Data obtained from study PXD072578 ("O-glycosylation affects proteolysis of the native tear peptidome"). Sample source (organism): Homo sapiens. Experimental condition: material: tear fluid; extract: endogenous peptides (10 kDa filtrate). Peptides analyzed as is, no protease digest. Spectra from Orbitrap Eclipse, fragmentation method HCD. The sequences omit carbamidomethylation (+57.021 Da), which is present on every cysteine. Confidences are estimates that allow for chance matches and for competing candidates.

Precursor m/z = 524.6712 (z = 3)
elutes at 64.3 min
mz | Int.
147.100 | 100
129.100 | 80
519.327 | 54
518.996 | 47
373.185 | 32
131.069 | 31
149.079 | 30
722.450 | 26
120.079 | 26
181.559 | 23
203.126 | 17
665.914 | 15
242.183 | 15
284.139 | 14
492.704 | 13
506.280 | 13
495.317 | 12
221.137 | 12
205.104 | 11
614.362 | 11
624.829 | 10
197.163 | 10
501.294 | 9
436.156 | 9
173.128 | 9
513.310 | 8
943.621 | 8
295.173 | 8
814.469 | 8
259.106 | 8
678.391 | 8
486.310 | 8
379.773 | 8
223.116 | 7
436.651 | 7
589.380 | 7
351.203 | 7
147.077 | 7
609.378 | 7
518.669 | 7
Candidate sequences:
* KLLKKFSLLKPWA | 0.99
Monoisotopic mass: 1570.9963 Da; Precursor error: -2.9 ppm; Share of listed intensity explained: 34%; Cleavages seen: 6 of 12; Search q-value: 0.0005; Protein: Extracellular glycoprotein lacritin (LACRT, Q9GZZ8); Residues: 126-138; Observed mass: 1570.992 Da
Interpreted peaks:
| m/z | ion |
|---|---|
| 120.079 | imm. F |
| 242.183 | b2 |
| 373.185 | y3 |
| 379.773 | b6²⁺ |
| 518.669 | precursor-H2O³⁺ |
| 518.996 | precursor-NH3³⁺ |
| 519.327 | precursor-NH3³⁺ iso1 |
| 609.378 | y10²⁺ |
| 614.362 | y5 |
| 665.914 | y11²⁺ |
| 722.450 | y12²⁺ |
| 814.469 | y7 |